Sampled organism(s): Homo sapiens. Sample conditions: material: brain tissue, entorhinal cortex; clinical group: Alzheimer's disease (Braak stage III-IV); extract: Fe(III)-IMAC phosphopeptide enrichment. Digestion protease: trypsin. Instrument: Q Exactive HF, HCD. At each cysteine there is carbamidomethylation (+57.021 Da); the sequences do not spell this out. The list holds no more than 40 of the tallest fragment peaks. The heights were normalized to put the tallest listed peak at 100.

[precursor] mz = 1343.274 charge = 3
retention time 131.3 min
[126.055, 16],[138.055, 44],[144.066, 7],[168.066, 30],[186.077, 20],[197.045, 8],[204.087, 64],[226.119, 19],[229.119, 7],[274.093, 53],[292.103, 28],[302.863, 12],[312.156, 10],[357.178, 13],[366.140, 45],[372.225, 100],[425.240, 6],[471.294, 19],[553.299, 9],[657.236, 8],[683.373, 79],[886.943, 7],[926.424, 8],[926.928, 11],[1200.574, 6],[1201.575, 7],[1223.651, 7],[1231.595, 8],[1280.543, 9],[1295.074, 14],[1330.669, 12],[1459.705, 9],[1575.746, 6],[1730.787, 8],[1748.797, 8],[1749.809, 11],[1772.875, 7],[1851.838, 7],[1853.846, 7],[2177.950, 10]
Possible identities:
1. VEQPVPDHSELVEDSSPDSEPVDLFSDDS(ph)IPDVPQK (prob. 50%)
2. VEQPVPDHSELVEDSSPDSEPVDLFS(ph)DDSIPDVPQK (prob. 35%)
The doubt is over which residue is modified.
Measured neutral mass: 4026.800 Da
Peak labels, taking the likeliest candidate: y3+ 372.23 | y4+ 471.29 | y6+ 683.37 | y11+ 1280.54 | y16+ 1851.84 | y16++ 926.42 | b2+ 229.12 | b3+ 357.18 | b5+ 553.30 | b11+ 1231.60 | b12+ 1330.67 | b13+ 1459.71 | b16+ 1748.80 | b16-H2O+ 1730.79 | int. VPD 312.16 | int. PVDL 425.24 | y16++ M+1 926.93 | b16+ M+1 1749.81